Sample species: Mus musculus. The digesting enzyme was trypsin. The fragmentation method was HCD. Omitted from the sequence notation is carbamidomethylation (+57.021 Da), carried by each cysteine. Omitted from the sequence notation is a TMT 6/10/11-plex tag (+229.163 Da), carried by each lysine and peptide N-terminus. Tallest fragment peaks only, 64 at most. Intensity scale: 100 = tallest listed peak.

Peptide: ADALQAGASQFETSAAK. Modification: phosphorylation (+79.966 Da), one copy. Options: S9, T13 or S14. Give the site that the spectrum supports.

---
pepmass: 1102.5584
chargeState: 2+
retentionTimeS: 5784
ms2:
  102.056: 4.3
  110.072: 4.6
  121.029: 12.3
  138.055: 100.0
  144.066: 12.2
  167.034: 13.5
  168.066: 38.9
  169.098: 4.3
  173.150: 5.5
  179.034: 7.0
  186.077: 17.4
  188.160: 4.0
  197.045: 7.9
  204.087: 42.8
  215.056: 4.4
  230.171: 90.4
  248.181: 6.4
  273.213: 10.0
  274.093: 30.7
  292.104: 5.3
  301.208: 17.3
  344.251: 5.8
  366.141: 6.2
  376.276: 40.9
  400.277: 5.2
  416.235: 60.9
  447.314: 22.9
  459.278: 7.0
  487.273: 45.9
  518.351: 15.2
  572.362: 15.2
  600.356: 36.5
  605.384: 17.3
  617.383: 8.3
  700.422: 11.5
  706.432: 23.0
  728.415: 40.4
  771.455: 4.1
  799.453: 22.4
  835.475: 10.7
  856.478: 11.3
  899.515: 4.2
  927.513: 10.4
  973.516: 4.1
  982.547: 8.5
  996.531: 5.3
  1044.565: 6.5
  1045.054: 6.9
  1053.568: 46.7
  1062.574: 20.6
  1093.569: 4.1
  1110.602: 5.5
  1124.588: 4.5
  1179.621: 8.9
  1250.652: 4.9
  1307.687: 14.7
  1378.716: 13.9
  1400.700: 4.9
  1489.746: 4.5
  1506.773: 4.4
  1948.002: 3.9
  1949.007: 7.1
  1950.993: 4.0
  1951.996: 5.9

With the modification on S9 there is a fit to y5 at 706.432, y6 at 835.475 and y7 at 982.547; with it on T13 there is not. The signal assigned to y4 at 605.384, y5 at 706.432 and y6 at 835.475 is compatible with S9 and not with S14. site: S9 | peptide: ADALQAGAS[+79.9663]QFETSAAK.

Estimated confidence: very high, 99%
Peak labels: {"y1": 376.28, "y2": 447.31, "y3": 518.35, "y4": 605.38, "y5": 706.43, "y6": 835.48, "y7": 982.55, "y8": 1110.60, "b1": 301.21, "b2": 416.24, "b3": 487.27, "b4": 600.36, "b5": 728.42, "b6": 799.45, "b7": 856.48, "b8": 927.51, "y9-H3PO4": 1179.62, "y10-H3PO4": 1250.65, "y11-H3PO4": 1307.69, "y12-H3PO4": 1378.72, "y13-H3PO4": 1506.77, "b9-H3PO4": 996.53, "b10-H3PO4": 1124.59, "b12-H3PO4": 1400.70, "a1": 273.21, "a3": 459.28, "a4": 572.36, "a5": 700.42, "a6": 771.46, "a8": 899.52, "parent-H3PO4^2": 1053.57, "immonium E": 102.06, "cleaved tag": 230.17}